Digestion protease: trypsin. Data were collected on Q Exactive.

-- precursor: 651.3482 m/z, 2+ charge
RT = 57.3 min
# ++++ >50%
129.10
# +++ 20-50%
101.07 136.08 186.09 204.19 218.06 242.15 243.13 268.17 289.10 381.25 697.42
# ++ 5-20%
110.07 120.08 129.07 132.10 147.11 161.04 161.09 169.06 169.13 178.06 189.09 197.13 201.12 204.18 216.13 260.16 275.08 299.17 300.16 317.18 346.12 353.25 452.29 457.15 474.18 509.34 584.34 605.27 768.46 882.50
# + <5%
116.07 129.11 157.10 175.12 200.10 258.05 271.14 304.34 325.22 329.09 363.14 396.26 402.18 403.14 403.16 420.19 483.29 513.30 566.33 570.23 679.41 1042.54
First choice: TSKPVAIANCGQL (prob. 99%)
Calculated mass: 1300.6809 Da
Cleavages seen: 9 of 12
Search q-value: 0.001
Assigned peaks:
* 101.07 = imm(Q)
* 132.10 = y1
* 161.09 = a2
* 189.09 = b2
* 242.15 = y2-18
* 243.13 = y2-17
* 260.16 = y2
* 268.17 = internal PVA
* 275.08 = internal NCG
* 289.10 = internal ANC
* 299.17 = b3-18
* 300.16 = b3-17
* 317.18 = b3
* 325.22 = internal KPV
* 346.12 = internal ANCG
* 381.25 = internal PVAI
* 396.26 = internal KPVA
* 402.18 = y4-18
* 403.14 = internal NCGQ
* 403.16 = y4-17
* 420.19 = y4
* 452.29 = internal PVAIA
* 513.30 = b5
* 566.33 = b6-18
* 584.34 = b6
* 605.27 = y6
* 679.41 = b7-18
* 697.42 = b7
* 768.46 = b8
* 882.50 = b9
* 1042.54 = b11